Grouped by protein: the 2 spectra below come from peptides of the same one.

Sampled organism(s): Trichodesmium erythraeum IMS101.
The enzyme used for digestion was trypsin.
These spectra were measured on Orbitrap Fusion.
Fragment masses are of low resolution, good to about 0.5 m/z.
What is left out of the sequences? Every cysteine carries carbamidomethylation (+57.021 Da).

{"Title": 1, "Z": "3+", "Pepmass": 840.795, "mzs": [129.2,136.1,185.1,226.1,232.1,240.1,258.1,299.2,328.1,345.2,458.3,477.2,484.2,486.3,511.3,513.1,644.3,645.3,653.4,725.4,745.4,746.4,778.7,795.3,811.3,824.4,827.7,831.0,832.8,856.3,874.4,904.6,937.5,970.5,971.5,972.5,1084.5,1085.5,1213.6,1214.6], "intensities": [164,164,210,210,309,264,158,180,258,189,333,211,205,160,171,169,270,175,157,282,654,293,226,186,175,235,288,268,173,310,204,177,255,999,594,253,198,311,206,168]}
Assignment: LVGQLVDVLIEQENPQTGELIGR
Match probability: 99%
Identified fragments: {"185.1": "a2", "232.1": "y2", "328.1": "y3-NH3", "345.2": "y3", "458.3": "y4", "511.3": "b5", "644.3": "y6", "725.4": "b7", "745.4": "y7", "746.4": "y7 iso1", "824.4": "b8", "937.5": "b9", "970.5": "y9", "971.5": "y9 iso1", "1084.5": "y10", "1213.6": "y11", "1214.6": "y11 iso1"}

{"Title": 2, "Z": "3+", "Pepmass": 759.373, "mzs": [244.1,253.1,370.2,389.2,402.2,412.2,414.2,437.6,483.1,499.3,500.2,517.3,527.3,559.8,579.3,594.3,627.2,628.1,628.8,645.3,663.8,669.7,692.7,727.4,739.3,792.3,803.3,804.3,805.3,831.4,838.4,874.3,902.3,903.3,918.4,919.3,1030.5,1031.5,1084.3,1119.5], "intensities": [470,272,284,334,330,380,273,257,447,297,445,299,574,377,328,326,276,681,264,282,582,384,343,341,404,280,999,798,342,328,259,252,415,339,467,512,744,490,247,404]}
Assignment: RQEIM[Oxidation]EVQQSISWQQNQK
Match probability: 99%
Identified fragments: {"389.2": "y3", "402.2": "b6^2", "414.2": "b3", "499.3": "a4 or y4-H2O", "517.3": "y4", "527.3": "b4", "559.8": "y9^2", "627.2": "y5-H2O", "645.3": "y5", "803.3": "b6", "831.4": "y6", "874.3": "a7", "902.3": "b7", "918.4": "y7", "1030.5": "b8", "1031.5": "y8"}

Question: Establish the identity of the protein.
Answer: Ribosomal protein uS12 methylthiotransferase RimO (rimO, Q10Y85).

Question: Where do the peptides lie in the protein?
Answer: RQEIMEVQQSISWQQNQK (356-373), LVGQLVDVLIEQENPQTGELIGR (374-396).

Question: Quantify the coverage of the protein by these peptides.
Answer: Sequence coverage is 9% (41 of 441 residues).